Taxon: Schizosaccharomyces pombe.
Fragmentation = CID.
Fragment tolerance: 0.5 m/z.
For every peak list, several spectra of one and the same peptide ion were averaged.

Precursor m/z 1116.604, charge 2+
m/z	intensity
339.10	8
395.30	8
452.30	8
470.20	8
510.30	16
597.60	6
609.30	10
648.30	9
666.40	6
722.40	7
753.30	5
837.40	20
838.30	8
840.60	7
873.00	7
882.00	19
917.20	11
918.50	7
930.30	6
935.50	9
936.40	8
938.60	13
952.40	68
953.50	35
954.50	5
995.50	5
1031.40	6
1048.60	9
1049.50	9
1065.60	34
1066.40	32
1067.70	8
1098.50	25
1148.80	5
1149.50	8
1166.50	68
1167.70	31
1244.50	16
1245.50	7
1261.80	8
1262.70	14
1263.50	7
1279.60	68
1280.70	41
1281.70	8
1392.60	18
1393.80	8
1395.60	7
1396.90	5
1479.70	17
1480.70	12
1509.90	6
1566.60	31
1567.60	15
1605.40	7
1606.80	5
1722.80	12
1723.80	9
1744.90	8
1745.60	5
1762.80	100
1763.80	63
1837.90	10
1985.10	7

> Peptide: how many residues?
20 residues long.

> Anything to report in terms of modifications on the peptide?
No modifications to list.

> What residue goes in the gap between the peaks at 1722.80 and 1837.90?
The distance between the peaks is 115.10, which fits the residue mass of aspartate (D), 115.03.

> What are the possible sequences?
ELNLPVSSILTLDDIVDFTK, firm

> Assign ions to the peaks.
  339.10 b3-H2O
  395.30 y3
  452.30 b4-H2O
  470.20 b4
  510.30 y4
  609.30 y5
  648.30 b6-H2O
  666.40 b6
  722.40 y6
  753.30 b7
  837.40 y7
  838.30 y7 M+1
  840.60 b8
  873.00 y16-H2O 2+
  882.00 y16 2+
  935.50 b9-H2O
  938.60 y17 2+
  952.40 y8
  995.50 y18 2+
  1048.60 b10-H2O or y9-NH3
  1065.60 y9
  1166.50 y10
  1167.70 y10 M+1
  1262.70 b12-H2O
  1263.50 b12-H2O M+1
  1279.60 y11
  1392.60 y12
  1395.60 b13
  1479.70 y13
  1480.70 y13 M+1
  1566.60 y14
  1567.60 y14 M+1
  1606.80 b15-NH3
  1722.80 b16
  1723.80 b16 M+1
  1744.90 y16-H2O
  1762.80 y16
  1763.80 y16 M+1
  1837.90 b17
  1985.10 b18

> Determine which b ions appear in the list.
b4, b6, b7, b8, b13, b16, b17 and b18.

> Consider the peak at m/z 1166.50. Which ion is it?
m/z 1166.50 is due to y10, that is, the last 10 residues (TLDDIVDFTK), charge 1+.

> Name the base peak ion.
The peak at m/z 1762.80 is y16: the last 16 residues (PVSSILTLDDIVDFTK), charge 1+.